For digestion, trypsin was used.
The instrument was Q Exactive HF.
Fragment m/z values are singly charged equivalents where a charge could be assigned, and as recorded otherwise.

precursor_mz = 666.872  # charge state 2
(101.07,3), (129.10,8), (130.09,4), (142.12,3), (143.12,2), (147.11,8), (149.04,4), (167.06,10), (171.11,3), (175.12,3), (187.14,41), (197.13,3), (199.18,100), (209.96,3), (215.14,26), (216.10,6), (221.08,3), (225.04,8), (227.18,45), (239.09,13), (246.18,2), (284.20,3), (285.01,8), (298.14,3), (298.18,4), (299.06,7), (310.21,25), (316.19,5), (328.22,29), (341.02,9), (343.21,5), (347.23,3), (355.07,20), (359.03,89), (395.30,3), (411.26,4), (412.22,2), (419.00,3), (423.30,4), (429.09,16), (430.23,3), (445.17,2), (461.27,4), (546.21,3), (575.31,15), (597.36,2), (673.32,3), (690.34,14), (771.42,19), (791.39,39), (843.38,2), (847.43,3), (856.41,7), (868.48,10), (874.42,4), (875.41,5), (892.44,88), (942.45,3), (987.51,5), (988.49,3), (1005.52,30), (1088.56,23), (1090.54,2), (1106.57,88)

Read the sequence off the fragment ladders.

In neutral form, the 2+ precursor at m/z 666.872 has a mass of 1331.729 Da.

We read the y series from the C-terminus, starting from water plus a proton (19.018):
y1 147.11: +128.09 = K
y2 246.18: +99.07 = V
y3 347.23: +101.05 = T
y4 461.27: +114.04 = N
y5 575.31: +114.04 = N
y6 690.34: +115.03 = D
y7 791.39: +101.05 = T
y8 892.44: +101.05 = T
y9 1005.52: +113.08 = L/I
y10 1106.57: +101.05 = T
From: last y ion; to: whole peptide (MH+); difference: 226.17 = a mass that would fit L/I + L/I

We read the b series from the N-terminus, starting from a proton (1.007):
b2 227.18: +226.17 = a mass that would fit L/I + L/I
b3 328.22: +101.04 = T

Partial sequence: [226.17]TLTTDNNTVK. L stands for leucine or isoleucine, which have the same mass.

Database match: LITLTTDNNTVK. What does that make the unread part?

Gap 226.17 -> LI (226.168)
The whole peptide comes to 1331.730 Da, against 1331.729 measured.

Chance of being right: 99%
Annotation:
129.10	y1-H2O
130.09	y1-NH3
147.11	y1
187.14	int. IT-CO
197.13	int. IT-H2O
199.18	a2
215.14	int. IT
216.10	int. NT
227.18	b2
246.18	y2
298.18	int. TLT-H2O
310.21	b3-H2O
316.19	int. TLT
328.22	b3
347.23	y3
423.30	b4-H2O
445.17	int. TDNN
461.27	y4
575.31	y5
673.32	y6-NH3
690.34	y6
791.39	y7
874.42	y8-H2O
875.41	y8-NH3
892.44	y8
987.51	y9-H2O
988.49	y9-NH3
1005.52	y9
1088.56	y10-H2O
1106.57	y10